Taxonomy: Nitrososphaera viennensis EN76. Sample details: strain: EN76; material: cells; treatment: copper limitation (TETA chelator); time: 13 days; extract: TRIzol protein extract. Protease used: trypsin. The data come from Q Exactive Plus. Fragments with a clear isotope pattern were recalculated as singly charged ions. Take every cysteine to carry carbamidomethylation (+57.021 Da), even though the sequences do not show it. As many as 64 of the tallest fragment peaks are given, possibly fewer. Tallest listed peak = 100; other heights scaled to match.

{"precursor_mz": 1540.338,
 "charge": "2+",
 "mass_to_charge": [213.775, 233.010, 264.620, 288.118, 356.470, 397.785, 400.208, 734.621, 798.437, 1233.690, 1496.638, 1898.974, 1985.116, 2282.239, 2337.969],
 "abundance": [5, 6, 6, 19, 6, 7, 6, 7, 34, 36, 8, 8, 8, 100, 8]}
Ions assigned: y12+ = 1233.690; y20+ = 1985.116; y23+ +PAE = 2282.239; b8+ = 798.437; int SEA = 288.118
Ranked matches:
* AVSEALQVPAEPLTINGGVPFLSSGIVANTK, probability 0.60
* another sequence or form, probability 0.40
Measured neutral mass: 3078.661 Da